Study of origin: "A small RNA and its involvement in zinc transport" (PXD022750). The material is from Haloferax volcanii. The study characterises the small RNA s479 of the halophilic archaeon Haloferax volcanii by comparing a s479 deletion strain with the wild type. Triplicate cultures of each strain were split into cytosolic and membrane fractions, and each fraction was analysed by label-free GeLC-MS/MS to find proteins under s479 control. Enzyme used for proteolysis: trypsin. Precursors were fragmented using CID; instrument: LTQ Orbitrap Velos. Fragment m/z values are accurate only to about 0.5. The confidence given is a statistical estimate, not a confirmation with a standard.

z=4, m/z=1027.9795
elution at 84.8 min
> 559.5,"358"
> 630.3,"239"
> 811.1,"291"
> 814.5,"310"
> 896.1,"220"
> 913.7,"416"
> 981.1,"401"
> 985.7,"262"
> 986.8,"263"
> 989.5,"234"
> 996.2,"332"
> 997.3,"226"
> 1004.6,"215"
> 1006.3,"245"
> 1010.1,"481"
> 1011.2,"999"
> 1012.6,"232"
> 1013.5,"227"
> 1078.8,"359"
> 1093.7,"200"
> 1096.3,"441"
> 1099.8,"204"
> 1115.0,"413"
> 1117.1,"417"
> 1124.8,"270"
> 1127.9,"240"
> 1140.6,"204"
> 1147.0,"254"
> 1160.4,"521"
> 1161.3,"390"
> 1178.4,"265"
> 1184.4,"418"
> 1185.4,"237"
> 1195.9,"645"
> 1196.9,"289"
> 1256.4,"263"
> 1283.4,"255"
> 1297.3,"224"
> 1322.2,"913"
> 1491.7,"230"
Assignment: EM[+15.9949]DIDNPTAEM[+15.9949]IVEVAETQEDEAGDGTTTAVAIAGELLK (60%)
Neutral mass: 4107.889 Da
Peak assignments:
> 559.5,"358" y5
> 630.3,"239" y6
> 811.1,"291" b14++
> 814.5,"310" y8
> 896.1,"220" b16++
> 913.7,"416" y9
> 981.1,"401" y20++
> 985.7,"262" n/a
> 986.8,"263" n/a
> 989.5,"234" n/a
> 996.2,"332" n/a
> 997.3,"226" n/a
> 1004.6,"215" n/a
> 1006.3,"245" n/a
> 1010.1,"481" n/a
> 1011.2,"999" b18++
> 1012.6,"232" n/a
> 1013.5,"227" n/a
> 1078.8,"359" n/a
> 1093.7,"200" n/a
> 1096.3,"441" n/a
> 1099.8,"204" n/a
> 1115.0,"413" n/a
> 1117.1,"417" n/a
> 1124.8,"270" n/a
> 1127.9,"240" n/a
> 1140.6,"204" n/a
> 1147.0,"254" n/a
> 1160.4,"521" y23++
> 1161.3,"390" n/a
> 1178.4,"265" n/a
> 1184.4,"418" n/a
> 1185.4,"237" n/a
> 1195.9,"645" y24++
> 1196.9,"289" n/a
> 1256.4,"263" n/a
> 1283.4,"255" n/a
> 1297.3,"224" b23++
> 1322.2,"913" n/a
> 1491.7,"230" b13